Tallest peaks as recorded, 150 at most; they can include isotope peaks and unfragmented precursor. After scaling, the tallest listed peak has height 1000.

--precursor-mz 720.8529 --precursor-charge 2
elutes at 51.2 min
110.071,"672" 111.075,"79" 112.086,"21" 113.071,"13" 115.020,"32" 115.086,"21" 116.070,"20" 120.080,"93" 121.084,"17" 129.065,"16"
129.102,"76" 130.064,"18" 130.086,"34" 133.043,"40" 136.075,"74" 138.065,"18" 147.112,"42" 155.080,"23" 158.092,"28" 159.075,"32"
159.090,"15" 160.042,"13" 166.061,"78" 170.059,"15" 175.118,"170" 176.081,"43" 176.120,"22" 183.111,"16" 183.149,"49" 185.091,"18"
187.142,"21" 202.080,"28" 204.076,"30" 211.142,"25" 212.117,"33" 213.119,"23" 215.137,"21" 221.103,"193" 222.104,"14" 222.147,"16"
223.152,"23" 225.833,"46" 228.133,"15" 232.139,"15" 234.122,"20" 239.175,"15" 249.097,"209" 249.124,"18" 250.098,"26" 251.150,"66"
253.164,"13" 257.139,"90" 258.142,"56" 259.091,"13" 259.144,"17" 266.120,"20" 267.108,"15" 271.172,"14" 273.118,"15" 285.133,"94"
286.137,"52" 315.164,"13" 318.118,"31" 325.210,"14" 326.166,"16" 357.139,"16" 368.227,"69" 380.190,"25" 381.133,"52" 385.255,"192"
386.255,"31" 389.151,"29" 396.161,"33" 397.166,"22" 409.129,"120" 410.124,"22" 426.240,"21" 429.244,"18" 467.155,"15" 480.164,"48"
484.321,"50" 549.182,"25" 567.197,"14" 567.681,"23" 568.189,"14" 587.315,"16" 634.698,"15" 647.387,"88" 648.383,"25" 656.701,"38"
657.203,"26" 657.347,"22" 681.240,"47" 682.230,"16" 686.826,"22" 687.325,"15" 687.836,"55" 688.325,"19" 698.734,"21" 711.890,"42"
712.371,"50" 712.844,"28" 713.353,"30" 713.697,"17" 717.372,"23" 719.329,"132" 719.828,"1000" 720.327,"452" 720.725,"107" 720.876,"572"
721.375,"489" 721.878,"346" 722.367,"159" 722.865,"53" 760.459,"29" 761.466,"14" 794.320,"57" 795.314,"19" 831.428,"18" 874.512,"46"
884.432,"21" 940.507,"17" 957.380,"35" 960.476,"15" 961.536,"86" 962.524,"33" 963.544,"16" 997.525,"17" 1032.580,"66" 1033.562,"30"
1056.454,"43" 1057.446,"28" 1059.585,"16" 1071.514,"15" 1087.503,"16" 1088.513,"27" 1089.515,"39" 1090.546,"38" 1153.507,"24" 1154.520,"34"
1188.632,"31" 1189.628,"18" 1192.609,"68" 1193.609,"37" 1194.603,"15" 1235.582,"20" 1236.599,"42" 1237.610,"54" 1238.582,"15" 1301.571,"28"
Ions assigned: 175.12 y1+ +R, 385.26 y3+ +PI, 484.32 y4+ +V, 647.39 y5+ +Y, 874.51 y7+ +NI, 961.54 y8+ +S, 1032.58 y9+ +A, 1192.61 y10+ +C(cam), 249.10 b2+ +(pyro)-EH, 409.13 b3+ +C(cam), 480.16 b4+ +A, 567.20 b5+ +S, 681.24 b6+ +N, 794.32 b7+ +I, 957.38 b8+ +Y, 1056.45 b9+ +V, 1153.51 b10+ +P, 158.09 y1-NH3+, 271.17 y2-NH3+, 368.23 y3-NH3+, 429.24 y7-NH3++, 549.18 b5-H2O+, 389.15 b7-NH3++, 221.10 a2+, 381.13 a3+, 159.08 internal-AS, 183.15 internal-PI-CO, 202.08 internal-SN, 211.14 internal-PI, 228.13 internal-NI, 273.12 internal-ASN, 315.16 internal-SNI, 110.07 Imm-H, 112.09 Imm-R-NH3, 133.04 Imm-C(cam), 136.08 Imm-Y, 111.08 Imm-H iso1, 176.12 y1+ iso1, 222.10 a2+ iso1, 250.10 b2+ iso1, 386.26 y3+ iso1, 1154.52 b10+ iso1, 1193.61 y10+ iso1, 1194.60 y10+ iso2
Candidate: (pyro)-EHC(cam)ASNIYVPIR
Confidence in the match: medium, 70%
Close rivals: another sequence or form, very low, 30%
Precursor neutral mass: 1439.691 Da

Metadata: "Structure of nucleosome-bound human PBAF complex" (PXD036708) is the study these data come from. The sample derives from Homo sapiens. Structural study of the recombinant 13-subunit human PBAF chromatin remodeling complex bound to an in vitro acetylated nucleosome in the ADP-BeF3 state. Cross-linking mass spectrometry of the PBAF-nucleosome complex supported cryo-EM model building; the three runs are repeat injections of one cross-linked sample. Cleavage enzyme: trypsin. Measured on Q Exactive (HCD).